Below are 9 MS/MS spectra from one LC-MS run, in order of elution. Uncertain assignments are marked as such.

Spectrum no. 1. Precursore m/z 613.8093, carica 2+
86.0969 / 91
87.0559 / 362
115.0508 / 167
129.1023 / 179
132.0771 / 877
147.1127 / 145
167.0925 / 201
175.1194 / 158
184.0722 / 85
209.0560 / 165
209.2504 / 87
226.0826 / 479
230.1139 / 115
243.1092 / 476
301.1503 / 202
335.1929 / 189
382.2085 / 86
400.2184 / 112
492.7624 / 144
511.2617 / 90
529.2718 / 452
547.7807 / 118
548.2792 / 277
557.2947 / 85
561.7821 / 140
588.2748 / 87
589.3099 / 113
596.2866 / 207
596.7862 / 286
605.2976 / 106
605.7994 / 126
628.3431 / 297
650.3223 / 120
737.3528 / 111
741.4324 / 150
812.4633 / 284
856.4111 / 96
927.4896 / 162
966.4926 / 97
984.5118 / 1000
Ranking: {"NQGDALVH(+57.02)STK": 0.90}
Measured neutral mass: 1225.604 Da
Annotation: 984.5118 (y9); 226.0826 (b2-NH3); 243.1092 (b2); 529.2718 (y4); 87.0559 (a1); 628.3431 (y5); 812.4633 (y7); 548.2792 (y10-NH3^2+); 335.1929 (y3); 129.1023 (y1-H2O); 927.4896 (y8); 741.4324 (y6); 147.1127 (y1); 492.7624 (y9^2+); 605.7994 (prec-NH3^2+ M+1); 547.7807 (y10-H2O^2+); 605.2976 (prec-NH3^2+); 966.4926 (y9-H2O); 86.0969 (imm. L/I); 511.2617 (y4-H2O)

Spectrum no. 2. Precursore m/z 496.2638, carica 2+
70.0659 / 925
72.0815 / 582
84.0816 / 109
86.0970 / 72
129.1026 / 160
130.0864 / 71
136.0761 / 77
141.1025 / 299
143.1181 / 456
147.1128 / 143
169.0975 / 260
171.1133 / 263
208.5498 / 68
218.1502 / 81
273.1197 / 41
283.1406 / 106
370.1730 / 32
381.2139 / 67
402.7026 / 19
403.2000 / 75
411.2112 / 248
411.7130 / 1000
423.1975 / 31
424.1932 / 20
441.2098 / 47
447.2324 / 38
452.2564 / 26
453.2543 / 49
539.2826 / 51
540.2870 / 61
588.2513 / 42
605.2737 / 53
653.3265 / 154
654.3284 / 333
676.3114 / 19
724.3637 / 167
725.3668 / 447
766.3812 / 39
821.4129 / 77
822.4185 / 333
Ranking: {"(+43.01)-IAAPGSAYAK": 0.70, "none of these": 0.30}
Measured neutral mass: 990.513 Da
Annotation: 70.0659 (imm. P); 129.1026 (a1); 147.1128 (y1); 84.0816 (imm. K-NH3); 218.1502 (y2); 136.0761 (imm. Y); 86.0970 (imm. L/I); 130.0864 (y1-NH3); 381.2139 (y3); 539.2826 (y5); 452.2564 (y4)

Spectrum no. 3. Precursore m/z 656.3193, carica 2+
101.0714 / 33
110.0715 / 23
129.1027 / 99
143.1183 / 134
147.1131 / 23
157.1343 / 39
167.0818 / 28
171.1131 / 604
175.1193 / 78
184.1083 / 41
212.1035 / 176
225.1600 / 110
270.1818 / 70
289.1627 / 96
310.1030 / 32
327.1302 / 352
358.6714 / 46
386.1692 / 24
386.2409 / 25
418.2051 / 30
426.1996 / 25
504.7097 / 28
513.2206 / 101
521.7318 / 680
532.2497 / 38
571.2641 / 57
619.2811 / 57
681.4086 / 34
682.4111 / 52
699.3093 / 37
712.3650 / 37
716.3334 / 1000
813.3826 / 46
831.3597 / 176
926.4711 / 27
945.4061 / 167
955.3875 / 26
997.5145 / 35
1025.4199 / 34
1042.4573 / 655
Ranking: {"DAQALSH(+57.02)VEER": 0.20, "DAQALSHVE(+57.02)ER": 0.10, "DAQALSHVEE(+57.02)R": 0.10, "none of these": 0.60}
Measured neutral mass: 1310.624 Da
Annotation, taking the likeliest candidate: 175.1193 (y1); 813.3826 (y6); 997.5145 (y8); 101.0714 (imm. Q); 926.4711 (y7); 386.1692 (b4); 110.0715 (imm. H)

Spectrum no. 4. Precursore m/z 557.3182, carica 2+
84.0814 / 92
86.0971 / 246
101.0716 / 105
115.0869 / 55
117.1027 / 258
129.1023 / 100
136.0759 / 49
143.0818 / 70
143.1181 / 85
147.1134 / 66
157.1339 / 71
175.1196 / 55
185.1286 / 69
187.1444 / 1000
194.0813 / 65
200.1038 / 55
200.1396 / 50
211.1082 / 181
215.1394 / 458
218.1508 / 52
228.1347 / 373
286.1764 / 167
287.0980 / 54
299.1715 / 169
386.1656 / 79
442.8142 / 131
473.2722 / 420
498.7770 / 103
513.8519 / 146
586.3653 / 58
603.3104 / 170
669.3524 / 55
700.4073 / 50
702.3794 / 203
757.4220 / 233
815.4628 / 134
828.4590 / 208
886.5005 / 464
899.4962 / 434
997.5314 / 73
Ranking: {"VQALVD(+57.02)NVAK": 0.70, "none of these": 0.30}
Measured neutral mass: 1112.622 Da
Annotation: 886.5005 (y8); 228.1347 (b2); 86.0971 (imm. L/I); 702.3794 (y6); 211.1082 (b2-NH3); 603.3104 (y5); 299.1715 (b3); 815.4628 (y7); 101.0716 (imm. Q); 498.7770 (y9-H2O^2+); 129.1023 (y1-H2O); 84.0814 (imm. K-NH3); 386.1656 (internal-VD(+57.02)N); 997.5314 (y9-NH3); 147.1134 (y1); 218.1508 (y2); 200.1396 (a2)

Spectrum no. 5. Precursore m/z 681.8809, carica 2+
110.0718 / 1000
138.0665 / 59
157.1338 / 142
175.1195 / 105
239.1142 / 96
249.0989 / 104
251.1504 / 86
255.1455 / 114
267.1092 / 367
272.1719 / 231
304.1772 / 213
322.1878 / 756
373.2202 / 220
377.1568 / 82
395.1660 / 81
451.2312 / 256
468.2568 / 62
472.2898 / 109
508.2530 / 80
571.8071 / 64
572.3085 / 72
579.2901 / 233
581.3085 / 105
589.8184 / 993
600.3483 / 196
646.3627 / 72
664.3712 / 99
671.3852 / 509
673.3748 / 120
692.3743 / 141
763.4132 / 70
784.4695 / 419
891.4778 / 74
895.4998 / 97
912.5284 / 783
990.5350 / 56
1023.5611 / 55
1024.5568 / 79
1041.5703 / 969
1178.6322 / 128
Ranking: unknown
Measured neutral mass: 1361.747 Da

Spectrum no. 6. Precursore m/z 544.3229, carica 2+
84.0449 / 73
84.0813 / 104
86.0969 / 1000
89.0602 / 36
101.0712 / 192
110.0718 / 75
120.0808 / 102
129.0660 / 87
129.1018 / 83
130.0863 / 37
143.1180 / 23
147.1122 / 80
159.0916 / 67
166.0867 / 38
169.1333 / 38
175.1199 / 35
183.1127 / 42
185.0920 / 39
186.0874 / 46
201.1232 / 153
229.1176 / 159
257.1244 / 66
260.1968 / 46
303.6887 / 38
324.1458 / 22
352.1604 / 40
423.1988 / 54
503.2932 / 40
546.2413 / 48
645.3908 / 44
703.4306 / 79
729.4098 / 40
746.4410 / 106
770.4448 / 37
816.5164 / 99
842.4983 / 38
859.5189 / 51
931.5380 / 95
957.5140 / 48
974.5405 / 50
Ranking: {"IDITDK(+43.01)VLK": 0.90}
Measured neutral mass: 1086.631 Da
Annotation: 86.0969 (imm. L/I); 229.1176 (b2); 201.1232 (a2); 746.4410 (y6); 84.0813 (imm. K-NH3); 129.1018 (y1-H2O); 147.1122 (y1); 859.5189 (y7); 974.5405 (y8); 957.5140 (y8-NH3); 260.1968 (y2); 645.3908 (y5); 729.4098 (y6-NH3); 842.4983 (y7-NH3); 130.0863 (y1-NH3)

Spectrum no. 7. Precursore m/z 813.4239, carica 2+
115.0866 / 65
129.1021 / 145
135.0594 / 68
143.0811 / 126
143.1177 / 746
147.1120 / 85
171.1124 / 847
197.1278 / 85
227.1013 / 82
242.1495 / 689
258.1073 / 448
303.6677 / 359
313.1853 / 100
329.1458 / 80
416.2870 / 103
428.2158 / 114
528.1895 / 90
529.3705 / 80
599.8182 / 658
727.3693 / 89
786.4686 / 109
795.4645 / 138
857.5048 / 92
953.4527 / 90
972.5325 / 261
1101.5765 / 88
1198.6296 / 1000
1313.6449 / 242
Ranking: no reliable match
Measured neutral mass: 1624.833 Da

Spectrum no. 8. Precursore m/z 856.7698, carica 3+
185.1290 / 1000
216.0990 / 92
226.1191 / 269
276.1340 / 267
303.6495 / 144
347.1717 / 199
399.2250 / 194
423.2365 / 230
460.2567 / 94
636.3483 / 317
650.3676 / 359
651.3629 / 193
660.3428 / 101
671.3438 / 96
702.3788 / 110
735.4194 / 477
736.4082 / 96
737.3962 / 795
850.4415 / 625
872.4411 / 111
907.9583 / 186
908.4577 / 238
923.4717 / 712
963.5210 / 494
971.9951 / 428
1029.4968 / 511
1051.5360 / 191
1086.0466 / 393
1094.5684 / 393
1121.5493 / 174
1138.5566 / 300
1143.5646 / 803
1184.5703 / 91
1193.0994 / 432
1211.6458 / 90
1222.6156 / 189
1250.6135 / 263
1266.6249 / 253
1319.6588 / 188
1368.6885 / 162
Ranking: no peptide assigned
Measured neutral mass: 2567.288 Da

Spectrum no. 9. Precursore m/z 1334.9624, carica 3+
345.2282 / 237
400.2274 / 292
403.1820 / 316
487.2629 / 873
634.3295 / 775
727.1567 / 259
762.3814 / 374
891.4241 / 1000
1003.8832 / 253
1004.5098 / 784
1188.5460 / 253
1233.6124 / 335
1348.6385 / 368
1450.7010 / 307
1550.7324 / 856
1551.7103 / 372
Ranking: {"STVDPTDYDLVNAC(+57.02)ELWLADTATTDTQIEQFSQPR with an M+2 precursor": 0.85, "STVDPTDYDLVN(+0.98)AC(+57.02)ELWLADTATTDTQIEQFSQPR with an M+1 precursor": 0.05}
Measured neutral mass: 4001.865 Da (M+2 peak)
Annotation, taking the likeliest candidate: 891.4241 (y7); 487.2629 (y4); 1550.7324 (y13); 1004.5098 (y8); 634.3295 (y5); 762.3814 (y6); 1348.6385 (y11); 1233.6124 (y10); 403.1820 (b4); 400.2274 (y3)

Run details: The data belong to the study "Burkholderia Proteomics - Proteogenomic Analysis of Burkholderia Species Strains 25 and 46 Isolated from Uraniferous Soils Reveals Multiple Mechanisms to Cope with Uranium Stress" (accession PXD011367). Sample organism: Burkholderia sp. H5.7(2011). Cell pellets lysed in SDS buffer with freeze-thaw and bead beating; SDS-PAGE lanes cut into four sections, in-gel trypsin digestion; nanoLC C18 60 min gradient, Q Exactive HF data-dependent MS/MS; three technical replicates. Sample details: strain: SRS-46; genome: SAMN08567954; material: cells; treatment: untreated (no uranium); dose: 0 µM uranium; time: 1 day; medium: 4 M medium with 0.04% yeast extract. The proteins underwent trypsin digestion.